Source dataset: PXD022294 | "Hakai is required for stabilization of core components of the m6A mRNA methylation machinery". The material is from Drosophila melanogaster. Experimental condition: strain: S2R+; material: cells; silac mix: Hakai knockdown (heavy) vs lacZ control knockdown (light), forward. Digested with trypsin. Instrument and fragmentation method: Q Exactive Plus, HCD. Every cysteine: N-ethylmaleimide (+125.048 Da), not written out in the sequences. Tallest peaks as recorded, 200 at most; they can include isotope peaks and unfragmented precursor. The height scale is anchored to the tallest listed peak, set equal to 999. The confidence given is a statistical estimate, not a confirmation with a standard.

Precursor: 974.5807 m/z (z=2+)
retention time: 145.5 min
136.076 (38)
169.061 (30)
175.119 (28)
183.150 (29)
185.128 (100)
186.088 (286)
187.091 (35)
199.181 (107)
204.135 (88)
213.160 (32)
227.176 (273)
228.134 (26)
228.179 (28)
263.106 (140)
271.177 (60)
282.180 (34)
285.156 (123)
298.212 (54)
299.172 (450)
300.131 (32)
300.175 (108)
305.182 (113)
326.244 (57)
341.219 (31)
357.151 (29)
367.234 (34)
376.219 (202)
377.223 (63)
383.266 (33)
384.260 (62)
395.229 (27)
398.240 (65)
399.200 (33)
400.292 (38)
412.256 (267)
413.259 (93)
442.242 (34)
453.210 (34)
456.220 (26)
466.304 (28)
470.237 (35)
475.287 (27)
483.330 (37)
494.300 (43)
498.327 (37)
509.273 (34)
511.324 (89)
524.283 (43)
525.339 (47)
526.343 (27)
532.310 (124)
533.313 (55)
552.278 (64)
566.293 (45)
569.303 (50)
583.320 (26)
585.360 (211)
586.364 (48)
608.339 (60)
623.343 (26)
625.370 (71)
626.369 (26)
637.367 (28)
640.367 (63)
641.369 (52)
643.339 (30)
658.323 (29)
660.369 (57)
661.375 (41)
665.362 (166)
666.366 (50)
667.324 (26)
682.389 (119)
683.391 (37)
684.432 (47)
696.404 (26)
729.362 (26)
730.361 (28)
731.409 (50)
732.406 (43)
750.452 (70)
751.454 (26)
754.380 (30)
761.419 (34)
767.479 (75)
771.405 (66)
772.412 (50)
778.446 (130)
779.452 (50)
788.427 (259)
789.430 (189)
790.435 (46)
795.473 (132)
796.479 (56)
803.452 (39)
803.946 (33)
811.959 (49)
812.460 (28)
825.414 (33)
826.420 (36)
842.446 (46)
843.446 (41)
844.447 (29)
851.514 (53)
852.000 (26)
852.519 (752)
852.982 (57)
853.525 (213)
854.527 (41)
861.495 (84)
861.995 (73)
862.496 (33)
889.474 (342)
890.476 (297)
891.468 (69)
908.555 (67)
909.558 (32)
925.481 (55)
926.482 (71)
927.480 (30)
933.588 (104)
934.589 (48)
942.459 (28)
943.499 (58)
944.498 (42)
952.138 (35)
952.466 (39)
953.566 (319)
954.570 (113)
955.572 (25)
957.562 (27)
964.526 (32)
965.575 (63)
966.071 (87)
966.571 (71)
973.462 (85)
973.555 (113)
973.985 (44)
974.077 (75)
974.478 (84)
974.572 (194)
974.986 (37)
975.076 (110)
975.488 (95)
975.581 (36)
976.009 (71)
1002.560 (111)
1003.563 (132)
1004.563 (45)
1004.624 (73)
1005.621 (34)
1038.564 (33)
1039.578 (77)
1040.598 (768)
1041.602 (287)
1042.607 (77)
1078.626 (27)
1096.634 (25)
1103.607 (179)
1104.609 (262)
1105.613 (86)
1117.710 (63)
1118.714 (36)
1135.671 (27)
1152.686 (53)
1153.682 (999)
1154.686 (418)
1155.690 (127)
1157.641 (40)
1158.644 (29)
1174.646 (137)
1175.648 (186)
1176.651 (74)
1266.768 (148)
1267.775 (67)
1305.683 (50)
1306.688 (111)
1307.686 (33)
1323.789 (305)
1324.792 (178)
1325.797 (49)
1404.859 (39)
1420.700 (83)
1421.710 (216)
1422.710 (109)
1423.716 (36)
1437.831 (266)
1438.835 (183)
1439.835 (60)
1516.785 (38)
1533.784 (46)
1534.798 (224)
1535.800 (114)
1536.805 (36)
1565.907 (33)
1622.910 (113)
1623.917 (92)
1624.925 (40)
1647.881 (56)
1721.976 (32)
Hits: {"LLVGQNGILSTPAVSSLIR(+10)": "99%"}
Elemental formula: C80[13C]6H152N20[15N]4O26
Matched intensity: 51%
Cleavages seen: 15 of 18
Protein match: Phosphoglucomutase 1 (Pgm1, Q9VUY9)
Residues: 85-103
Species: Drosophila melanogaster
Observed mass: 1947.147 Da
Fragment ions: y1 = 185.128, int(GQ) = 186.088, int(GQ) 13C = 187.091, a2 = 199.181, int(LV) = 213.160, b2 = 227.176, b2 13C = 228.179, int(VGQ) = 285.156, y2 = 298.212, int(GQN) = 300.131, b3 = 326.244, int(GQNG) = 357.151, b4 = 383.266, int(LVGQ) = 398.240, int(VGQN) = 399.200, a5 = 483.330, b5-NH3 = 494.300, y4 = 498.327, b5 = 511.324, y5 = 585.360, y5 13C = 586.364, b6-NH3 = 608.339, b6 = 625.370, b6 13C = 626.369, b7-NH3 = 665.362, b7-NH3 13C = 666.366, b7 = 682.389, b7 13C = 683.391, y6 = 684.432, a8 = 767.479, b8-NH3 = 778.446, b8-NH3 13C = 779.452, b8 = 795.473, b8 13C = 796.479, y16-NH3(2+) = 803.452, y16(2+) = 811.959, y16(2+) 13C = 812.460, y8 = 852.519, y17-NH3(2+) = 852.982, y8 13C = 853.525, y8 13C2 = 854.527, y17(2+) = 861.495, y17(2+) 13C = 861.995, y17(2+) 13C2 = 862.496, b9 = 908.555, b9 13C = 909.558, y9 = 953.566, y9 13C = 954.570, y9 13C2 = 955.572, precursor-H2O(2+) = 965.575, precursor-NH3(2+) = 966.071, precursor-NH3(2+) 13C = 966.571, precursor(2+) = 974.572, precursor(2+) 13C = 975.076, precursor(2+) 13C2 = 975.581, y10 = 1040.598, y10 13C = 1041.602, y10 13C2 = 1042.607, b11-H2O = 1078.626, b11 = 1096.634, y11-H2O = 1135.671, y11 = 1153.682, y11 13C = 1154.686, y11 13C2 = 1155.690, y12 = 1266.768, y12 13C = 1267.775, y13 = 1323.789, y13 13C = 1324.792, y13 13C2 = 1325.797, y14 = 1437.831, y14 13C = 1438.835, y14 13C2 = 1439.835, y16 = 1622.910, y16 13C = 1623.917, y16 13C2 = 1624.925, y17 = 1721.976